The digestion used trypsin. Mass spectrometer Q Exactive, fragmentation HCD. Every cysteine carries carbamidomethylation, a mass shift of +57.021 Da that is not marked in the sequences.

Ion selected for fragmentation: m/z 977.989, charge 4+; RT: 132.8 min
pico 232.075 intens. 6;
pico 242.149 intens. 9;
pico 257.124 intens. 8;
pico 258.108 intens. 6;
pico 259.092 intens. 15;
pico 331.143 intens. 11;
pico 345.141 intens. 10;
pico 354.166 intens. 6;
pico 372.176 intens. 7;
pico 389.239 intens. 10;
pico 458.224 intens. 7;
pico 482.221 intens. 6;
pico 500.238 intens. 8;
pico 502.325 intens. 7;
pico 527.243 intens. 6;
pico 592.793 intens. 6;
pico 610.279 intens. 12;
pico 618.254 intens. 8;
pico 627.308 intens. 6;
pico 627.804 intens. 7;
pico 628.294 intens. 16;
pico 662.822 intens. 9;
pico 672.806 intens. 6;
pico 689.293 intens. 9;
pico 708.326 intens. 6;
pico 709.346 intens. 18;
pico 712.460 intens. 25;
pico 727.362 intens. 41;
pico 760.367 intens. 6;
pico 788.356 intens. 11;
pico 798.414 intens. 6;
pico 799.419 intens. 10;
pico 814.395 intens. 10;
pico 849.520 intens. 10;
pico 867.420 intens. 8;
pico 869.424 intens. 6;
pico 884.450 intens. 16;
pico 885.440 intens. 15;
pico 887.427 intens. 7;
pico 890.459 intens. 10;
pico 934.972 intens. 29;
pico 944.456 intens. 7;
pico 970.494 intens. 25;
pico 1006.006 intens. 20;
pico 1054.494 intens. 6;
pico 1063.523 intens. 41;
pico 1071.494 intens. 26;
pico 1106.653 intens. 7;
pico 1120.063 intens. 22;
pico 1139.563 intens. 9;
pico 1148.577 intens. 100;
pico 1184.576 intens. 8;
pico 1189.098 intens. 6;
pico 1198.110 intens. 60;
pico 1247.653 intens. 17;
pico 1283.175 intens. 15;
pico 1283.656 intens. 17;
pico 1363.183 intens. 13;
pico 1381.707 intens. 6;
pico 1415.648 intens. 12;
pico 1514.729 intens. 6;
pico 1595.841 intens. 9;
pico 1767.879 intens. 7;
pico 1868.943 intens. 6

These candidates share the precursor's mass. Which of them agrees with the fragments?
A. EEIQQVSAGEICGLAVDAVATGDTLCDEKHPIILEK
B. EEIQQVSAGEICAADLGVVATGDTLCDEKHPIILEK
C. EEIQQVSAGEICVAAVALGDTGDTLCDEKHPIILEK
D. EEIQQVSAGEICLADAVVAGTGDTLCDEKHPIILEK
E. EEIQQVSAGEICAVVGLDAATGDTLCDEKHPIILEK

Choice E (EEIQQVSAGEICAVVGLDAATGDTLCDEKHPIILEK). Number of matched b and y ions: 26 for A, 26 for B, 25 for C, 23 for D and 33 for E.

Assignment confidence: 0.99
Ions assigned:
232.08,internal CA
242.15,internal IQ
257.12,internal QQ
258.11,internal AGE
259.09,b(2)
331.14,internal CAV
345.14,internal SAGE
354.17,b(3)-H2O
372.18,b(3)
389.24,y(3)
482.22,b(4)-H2O
500.24,b(4)
502.33,y(4)
610.28,b(5)-H2O
628.29,b(5)
709.35,y(19)+++
712.46,y(6)
727.36,b(6)
798.41,y(13)++
814.40,b(7)
849.52,y(7)
867.42,b(8)-H2O
884.45,y(15)++
885.44,b(8)
934.97,y(16)++
970.49,y(17)++
1006.01,y(18)++
1063.52,y(19)++
1071.49,b(10)
1106.65,y(9)
1120.06,y(20)++
1139.56,y(21)-H2O++
1148.58,y(21)++
1184.58,b(11)
1189.10,y(22)-H2O++
1198.11,y(22)++
1247.65,y(23)++
1283.18,y(24)++
1363.18,y(25)++
1381.71,y(11)
1415.65,b(13)
1514.73,b(14)
1595.84,y(13)
1767.88,y(15)
1868.94,y(16)